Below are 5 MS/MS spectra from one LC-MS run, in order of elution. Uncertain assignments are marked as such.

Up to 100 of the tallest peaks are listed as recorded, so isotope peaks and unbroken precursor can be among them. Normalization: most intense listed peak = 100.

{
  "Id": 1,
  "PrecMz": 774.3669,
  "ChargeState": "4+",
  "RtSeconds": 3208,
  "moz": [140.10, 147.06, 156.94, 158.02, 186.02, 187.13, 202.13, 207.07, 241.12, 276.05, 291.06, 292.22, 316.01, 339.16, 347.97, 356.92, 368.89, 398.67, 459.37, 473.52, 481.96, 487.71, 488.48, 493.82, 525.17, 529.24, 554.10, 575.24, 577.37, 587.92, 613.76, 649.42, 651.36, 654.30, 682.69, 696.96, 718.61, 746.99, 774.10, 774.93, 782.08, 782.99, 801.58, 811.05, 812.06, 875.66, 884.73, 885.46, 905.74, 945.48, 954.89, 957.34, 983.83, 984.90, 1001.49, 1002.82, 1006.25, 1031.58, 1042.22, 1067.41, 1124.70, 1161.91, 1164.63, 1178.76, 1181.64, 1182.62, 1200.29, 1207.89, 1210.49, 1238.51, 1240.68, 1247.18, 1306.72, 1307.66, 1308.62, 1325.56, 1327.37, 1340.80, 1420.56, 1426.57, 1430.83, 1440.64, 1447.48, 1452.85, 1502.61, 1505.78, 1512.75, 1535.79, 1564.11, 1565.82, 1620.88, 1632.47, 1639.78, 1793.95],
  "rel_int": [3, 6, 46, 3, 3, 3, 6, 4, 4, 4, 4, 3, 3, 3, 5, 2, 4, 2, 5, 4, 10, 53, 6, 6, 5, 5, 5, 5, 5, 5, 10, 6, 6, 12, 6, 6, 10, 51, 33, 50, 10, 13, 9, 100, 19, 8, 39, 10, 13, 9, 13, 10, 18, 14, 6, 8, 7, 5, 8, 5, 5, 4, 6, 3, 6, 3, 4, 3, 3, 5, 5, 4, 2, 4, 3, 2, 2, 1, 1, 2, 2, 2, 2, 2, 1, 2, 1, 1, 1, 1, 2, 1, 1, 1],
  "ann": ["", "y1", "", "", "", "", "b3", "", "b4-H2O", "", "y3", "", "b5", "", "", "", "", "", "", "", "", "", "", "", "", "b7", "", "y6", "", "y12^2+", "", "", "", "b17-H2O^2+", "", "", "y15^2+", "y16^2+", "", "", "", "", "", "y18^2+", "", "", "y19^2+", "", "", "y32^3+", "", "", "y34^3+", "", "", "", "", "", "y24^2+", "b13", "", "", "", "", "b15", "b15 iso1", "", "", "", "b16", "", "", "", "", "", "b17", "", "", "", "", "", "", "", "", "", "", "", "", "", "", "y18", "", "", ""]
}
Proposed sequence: SGGGGGRFSSCGGGGGSFGAGGGFGSRSLVNLGGSK picked at isotope +2 [99%]
PTMs: none
Elemental formula: C127H198N44O45S
Share of listed intensity explained: 37%
Taxon: Homo sapiens
Order taken from the database: S1-G2, G6-R7, F8-G12, G19-A20, G22-F24, G25-V30, N31-G33, G34-S35

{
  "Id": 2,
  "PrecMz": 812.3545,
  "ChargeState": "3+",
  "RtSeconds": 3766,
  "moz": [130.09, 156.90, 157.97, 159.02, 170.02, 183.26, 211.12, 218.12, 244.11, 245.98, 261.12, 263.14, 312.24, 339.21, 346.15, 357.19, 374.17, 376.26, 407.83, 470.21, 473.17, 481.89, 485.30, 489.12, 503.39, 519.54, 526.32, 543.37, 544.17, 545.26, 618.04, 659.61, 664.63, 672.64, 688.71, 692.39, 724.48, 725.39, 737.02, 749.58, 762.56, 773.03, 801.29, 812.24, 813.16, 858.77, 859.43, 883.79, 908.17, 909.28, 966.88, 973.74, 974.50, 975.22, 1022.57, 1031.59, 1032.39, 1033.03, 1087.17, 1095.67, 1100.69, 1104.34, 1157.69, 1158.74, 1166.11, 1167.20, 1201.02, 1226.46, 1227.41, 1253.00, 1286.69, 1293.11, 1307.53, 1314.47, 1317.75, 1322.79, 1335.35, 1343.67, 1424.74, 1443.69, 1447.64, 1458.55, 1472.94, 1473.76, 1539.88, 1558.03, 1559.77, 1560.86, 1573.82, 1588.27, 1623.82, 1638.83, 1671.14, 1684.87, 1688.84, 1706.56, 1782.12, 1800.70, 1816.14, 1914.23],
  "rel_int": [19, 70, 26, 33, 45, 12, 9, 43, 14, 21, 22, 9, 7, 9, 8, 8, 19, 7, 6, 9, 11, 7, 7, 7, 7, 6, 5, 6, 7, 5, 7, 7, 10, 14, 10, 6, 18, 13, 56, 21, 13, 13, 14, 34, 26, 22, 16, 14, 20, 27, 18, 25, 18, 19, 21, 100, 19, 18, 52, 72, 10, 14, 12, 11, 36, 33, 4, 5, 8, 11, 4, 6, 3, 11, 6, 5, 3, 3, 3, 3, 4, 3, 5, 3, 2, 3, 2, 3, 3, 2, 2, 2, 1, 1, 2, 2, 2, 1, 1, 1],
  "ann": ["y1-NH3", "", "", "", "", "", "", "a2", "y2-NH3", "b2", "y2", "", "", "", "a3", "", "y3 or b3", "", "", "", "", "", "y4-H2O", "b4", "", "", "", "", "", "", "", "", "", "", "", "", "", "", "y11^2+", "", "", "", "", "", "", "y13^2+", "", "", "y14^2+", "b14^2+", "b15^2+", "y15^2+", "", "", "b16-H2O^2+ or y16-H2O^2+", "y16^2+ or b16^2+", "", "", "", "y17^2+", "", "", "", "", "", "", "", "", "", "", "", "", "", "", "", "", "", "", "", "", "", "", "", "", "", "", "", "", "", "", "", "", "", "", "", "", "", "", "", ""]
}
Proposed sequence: NMQDMVEDYRN[+0.9840]KYEDEINK [90%]
PTMs: deamidation on N11
Elemental formula: C101H155N27O39S2
Mass error: -0.0 ppm
Share of listed intensity explained: 37%
Taxon: Homo sapiens
Order taken from the database: N1-M2, Q3-D4, E7-D8, Y9-E14, E16-I17, N18-K19

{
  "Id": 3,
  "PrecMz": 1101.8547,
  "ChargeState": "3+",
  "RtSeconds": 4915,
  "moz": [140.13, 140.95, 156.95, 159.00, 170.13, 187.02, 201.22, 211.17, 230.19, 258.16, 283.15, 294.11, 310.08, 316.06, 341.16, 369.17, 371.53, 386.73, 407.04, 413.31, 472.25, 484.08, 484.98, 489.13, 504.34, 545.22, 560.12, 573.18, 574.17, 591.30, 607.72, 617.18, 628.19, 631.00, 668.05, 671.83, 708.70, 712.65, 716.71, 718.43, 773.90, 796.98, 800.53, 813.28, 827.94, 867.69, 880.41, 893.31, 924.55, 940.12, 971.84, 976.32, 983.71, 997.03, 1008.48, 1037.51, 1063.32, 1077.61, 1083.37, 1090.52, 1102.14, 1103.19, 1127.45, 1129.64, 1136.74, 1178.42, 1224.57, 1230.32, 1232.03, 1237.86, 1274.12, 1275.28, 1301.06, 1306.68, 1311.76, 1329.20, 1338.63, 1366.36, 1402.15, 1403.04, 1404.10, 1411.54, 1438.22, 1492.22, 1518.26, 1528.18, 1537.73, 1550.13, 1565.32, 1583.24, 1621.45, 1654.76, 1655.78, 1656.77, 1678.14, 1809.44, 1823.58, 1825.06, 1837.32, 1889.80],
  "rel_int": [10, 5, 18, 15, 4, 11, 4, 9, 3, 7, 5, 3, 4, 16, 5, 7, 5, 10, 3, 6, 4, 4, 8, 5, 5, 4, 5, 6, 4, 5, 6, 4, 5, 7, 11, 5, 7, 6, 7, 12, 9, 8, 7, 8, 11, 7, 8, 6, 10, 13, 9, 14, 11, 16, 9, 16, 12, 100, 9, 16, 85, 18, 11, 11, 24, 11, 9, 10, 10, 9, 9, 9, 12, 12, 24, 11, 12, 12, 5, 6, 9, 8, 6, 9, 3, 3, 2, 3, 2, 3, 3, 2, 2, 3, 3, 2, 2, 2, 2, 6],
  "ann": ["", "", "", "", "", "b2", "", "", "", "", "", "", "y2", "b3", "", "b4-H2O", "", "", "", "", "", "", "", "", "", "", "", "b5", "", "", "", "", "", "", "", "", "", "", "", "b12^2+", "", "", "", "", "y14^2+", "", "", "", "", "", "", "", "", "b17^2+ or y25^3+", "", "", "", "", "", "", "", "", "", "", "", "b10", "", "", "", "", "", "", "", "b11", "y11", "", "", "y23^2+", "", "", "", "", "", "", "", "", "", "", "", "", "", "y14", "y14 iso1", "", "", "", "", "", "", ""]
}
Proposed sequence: DAEAWFNEKSKELTTEIDN[+0.9840]NIEQISSYK [35%]; else DAEAWFNEKSKELTTEIDNN[+0.9840]IEQISSYK [30%]; else DAEAWFNEKSKELTTEIDNNIEQ[+0.9840]ISSYK [20%]
The peaks do not settle the modification site.
Taxon: Homo sapiens

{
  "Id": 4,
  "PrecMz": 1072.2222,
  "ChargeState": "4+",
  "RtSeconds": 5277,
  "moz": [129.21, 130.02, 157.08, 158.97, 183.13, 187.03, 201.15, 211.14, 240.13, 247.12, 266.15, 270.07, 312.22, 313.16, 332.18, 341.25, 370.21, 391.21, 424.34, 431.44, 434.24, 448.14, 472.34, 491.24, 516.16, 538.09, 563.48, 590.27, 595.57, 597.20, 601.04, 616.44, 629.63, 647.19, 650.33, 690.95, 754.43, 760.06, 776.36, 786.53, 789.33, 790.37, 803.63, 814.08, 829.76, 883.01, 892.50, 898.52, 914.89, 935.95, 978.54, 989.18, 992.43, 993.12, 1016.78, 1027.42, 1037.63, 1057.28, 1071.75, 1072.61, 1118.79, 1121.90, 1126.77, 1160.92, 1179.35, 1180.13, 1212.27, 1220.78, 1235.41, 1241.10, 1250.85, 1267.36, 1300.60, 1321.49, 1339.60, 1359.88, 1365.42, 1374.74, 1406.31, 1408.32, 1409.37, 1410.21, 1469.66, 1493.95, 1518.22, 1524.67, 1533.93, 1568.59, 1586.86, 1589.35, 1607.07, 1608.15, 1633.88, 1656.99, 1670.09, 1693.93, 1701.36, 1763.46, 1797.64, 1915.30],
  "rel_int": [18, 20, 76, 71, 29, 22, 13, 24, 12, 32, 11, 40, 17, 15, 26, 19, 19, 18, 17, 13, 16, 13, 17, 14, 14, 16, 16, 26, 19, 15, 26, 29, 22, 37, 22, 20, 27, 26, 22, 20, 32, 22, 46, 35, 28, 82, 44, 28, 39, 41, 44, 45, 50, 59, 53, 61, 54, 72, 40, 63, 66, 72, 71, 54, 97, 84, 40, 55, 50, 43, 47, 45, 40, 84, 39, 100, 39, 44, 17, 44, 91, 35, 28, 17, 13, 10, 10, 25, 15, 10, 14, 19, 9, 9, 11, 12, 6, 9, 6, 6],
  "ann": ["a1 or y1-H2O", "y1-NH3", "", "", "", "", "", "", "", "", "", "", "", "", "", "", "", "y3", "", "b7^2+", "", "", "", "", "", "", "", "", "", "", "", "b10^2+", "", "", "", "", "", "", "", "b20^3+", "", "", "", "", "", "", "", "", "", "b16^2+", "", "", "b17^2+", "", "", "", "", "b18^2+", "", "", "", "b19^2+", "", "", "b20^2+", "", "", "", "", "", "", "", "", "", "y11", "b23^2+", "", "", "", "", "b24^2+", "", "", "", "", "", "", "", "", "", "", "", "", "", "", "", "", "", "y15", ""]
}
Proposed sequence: RYVLEEAEQLEPRVSALEEDMDDVESSEEEEEEDEK picked at isotope +1 [90%]
PTMs: none
Elemental formula: C176H274N44O78S
Share of listed intensity explained: 20%
Taxon: Mus musculus
Order taken from the database: R1-A7, E8-L10, E11-A16, S26-E33, D34-K36

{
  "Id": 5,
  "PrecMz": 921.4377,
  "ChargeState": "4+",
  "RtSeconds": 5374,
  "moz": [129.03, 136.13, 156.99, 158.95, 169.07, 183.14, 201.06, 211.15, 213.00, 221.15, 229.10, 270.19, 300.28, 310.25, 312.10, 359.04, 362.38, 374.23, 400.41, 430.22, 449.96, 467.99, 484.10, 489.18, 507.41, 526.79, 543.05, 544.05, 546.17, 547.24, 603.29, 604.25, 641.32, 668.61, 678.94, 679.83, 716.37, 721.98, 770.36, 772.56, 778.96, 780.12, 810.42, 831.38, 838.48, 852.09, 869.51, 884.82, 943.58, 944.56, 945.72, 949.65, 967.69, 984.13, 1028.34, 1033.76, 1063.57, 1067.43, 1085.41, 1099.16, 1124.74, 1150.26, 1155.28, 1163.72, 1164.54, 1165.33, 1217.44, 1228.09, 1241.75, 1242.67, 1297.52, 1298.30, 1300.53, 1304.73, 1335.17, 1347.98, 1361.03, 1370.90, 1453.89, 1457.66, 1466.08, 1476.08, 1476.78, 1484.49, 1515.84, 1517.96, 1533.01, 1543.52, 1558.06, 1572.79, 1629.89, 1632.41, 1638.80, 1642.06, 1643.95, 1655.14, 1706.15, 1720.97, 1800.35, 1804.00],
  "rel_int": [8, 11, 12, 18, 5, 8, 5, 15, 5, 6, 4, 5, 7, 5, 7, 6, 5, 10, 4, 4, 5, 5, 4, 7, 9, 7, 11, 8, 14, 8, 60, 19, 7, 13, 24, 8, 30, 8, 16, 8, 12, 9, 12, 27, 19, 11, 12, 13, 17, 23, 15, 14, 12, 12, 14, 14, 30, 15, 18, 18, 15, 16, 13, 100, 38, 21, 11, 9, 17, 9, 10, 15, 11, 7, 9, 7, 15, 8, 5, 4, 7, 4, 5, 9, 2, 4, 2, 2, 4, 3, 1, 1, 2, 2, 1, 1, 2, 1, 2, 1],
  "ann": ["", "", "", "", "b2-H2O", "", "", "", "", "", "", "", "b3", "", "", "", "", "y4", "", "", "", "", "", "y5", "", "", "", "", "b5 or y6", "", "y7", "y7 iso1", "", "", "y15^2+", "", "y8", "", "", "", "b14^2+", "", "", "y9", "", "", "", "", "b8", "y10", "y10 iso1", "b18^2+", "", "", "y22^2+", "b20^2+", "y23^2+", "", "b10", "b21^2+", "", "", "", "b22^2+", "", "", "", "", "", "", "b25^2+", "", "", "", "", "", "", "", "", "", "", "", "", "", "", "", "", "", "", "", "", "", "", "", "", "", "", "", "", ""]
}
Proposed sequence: ADLMDRLQAALDNEAGGRPAMEPGNGSLDLGGDAAGR picked at isotope +1 [60%]; else ADLMDRLQAALDNEAGGRPAMEPGN[+0.9840]GSLDLGGDAAGR [25%]
Taxon: Mus musculus

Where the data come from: The origin of the sample is Mus musculus. Conditions of this sample: strain: Swiss; material: brain synaptic membrane fraction; time: postnatal day 15. The digestion used trypsin. Acquired on Orbitrap Fusion with HCD. The fragment scans are low resolution (about ±0.5 m/z).